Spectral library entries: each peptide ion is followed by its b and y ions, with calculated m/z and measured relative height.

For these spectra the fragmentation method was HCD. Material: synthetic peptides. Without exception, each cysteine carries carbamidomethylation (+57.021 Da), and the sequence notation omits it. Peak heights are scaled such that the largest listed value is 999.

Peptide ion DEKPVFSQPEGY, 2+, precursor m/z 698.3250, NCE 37
(182.08 819) "y1"
(239.10 477) "y2"
(245.08 91) "b2"
(358.68 21) "b6^2+"
(368.15 87) "y3"
(373.17 95) "b3"
(402.20 41) "b7^2+"
(465.20 999) "y4"
(470.22 68) "b4"
(569.29 190) "b5"
(716.36 153) "b6"
(803.39 54) "b7"
(931.45 154) "b8"

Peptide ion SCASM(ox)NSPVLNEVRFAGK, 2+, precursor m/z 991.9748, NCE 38
(147.11 112) "y1"
(204.13 110) "y2"
(248.07 277) "b2"
(319.11 154) "b3"
(406.14 92) "b4"
(578.34 73) "y5"
(677.41 249) "y6"
(806.45 171) "y7"
(868.44 79) "y16^2+"
(920.49 215) "y8"
(1033.58 337) "y9"
(1229.70 999) "y11"
(1316.73 263) "y12"
(1430.78 293) "y13"

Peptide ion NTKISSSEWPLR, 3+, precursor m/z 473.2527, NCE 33
(175.12 206) "y1"
(193.13 133) "y3^2+"
(216.10 27) "b2"
(286.17 19) "y4^2+"
(288.20 88) "y2"
(344.19 33) "b3"
(385.26 999) "y3"
(457.28 57) "b4"
(544.31 26) "b5"
(571.34 416) "y4"
(601.83 7) "y10^2+"
(631.34 19) "b6"
(700.38 110) "y5"
(718.37 11) "b7"
(787.41 27) "y6"
(847.42 59) "b8"
(874.44 11) "y7"
(961.47 31) "y8"
(1074.56 25) "y9"

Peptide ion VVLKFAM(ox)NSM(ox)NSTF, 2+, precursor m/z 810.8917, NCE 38
(166.09 320) "y1"
(199.14 999) "b2"
(267.13 307) "y2"
(312.23 143) "b3"
(403.24 26) "b7^2+"
(440.32 70) "b4"
(503.77 48) "b9^2+"
(587.39 200) "b5"
(658.43 141) "b6"
(805.46 60) "b7"
(919.51 48) "b8"
(1006.54 30) "b9"
(1153.57 9) "b10"
(1267.62 8) "b11"

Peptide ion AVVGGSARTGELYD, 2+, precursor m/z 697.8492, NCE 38
(134.04 40) "y1"
(171.11 851) "b2"
(270.18 65) "b3"
(297.11 320) "y2"
(327.20 26) "b4"
(384.22 9) "b5"
(410.19 10) "y3"
(698.39 51) "b8"
(799.44 11) "b9"
(853.41 52) "y7"
(856.46 18) "b10"
(924.44 95) "y8"
(985.51 484) "b11"
(1011.47 116) "y9"
(1068.50 250) "y10"
(1098.59 164) "b12"
(1125.52 999) "y11"
(1224.59 487) "y12"

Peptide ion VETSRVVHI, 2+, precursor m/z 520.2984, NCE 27
(132.10 98) "y1"
(229.12 200) "b2"
(269.16 495) "y2"
(406.24 99) "y7^2+"
(454.75 837) "b8^2+"
(470.76 125) "y8^2+"
(672.37 130) "b6"
(771.44 999) "b7"
(811.48 349) "y7"
(908.49 158) "b8"
(940.52 159) "y8"

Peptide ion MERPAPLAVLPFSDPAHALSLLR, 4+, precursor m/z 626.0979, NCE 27
(175.12 10) "y1"
(341.67 15) "b6^2+"
(398.21 23) "b7^2+"
(405.25 13) "y7^2+"
(417.19 7) "b3"
(433.73 152) "b8^2+"
(475.26 217) "y13^3+"
(483.27 159) "b9^2+"
(488.32 14) "y4"
(489.30 56) "y9^2+"
(512.96 44) "y14^3+"
(539.81 31) "b10^2+"
(546.81 10) "y10^2+"
(585.28 14) "b5"
(590.33 57) "y11^2+"
(601.40 17) "y5"
(663.86 68) "y12^2+"
(672.44 21) "y6"
(712.39 999) "y13^2+"
(768.93 84) "y14^2+"
(795.42 24) "b7"
(809.50 13) "y7"
(818.46 19) "y15^2+"
(853.98 11) "y16^2+"
(866.46 173) "b8"
(880.54 6) "y8"
(965.52 245) "b9"
(977.59 69) "y9"
(1078.61 54) "b10"
(1092.62 10) "y10"
(1179.65 17) "y11"
(1326.72 5) "y12"

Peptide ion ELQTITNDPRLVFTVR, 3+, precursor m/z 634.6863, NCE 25
(175.12 9) "y1"
(243.13 57) "b2"
(371.19 54) "b3"
(375.24 2) "y3"
(445.78 1) "y7^2+"
(472.24 31) "b4"
(494.31 999) "y8^2+"
(522.30 19) "y4"
(551.82 24) "y9^2+"
(585.32 19) "b5"
(608.84 102) "y10^2+"
(621.37 4) "y5"
(659.37 795) "y11^2+"
(686.37 5) "b6"
(715.91 236) "y12^2+"
(734.46 3) "y6"
(766.43 470) "y13^2+"
(800.41 2) "b7"
(830.46 194) "y14^2+"
(887.00 4) "y15^2+"
(915.44 16) "b8"
(987.61 5) "y8"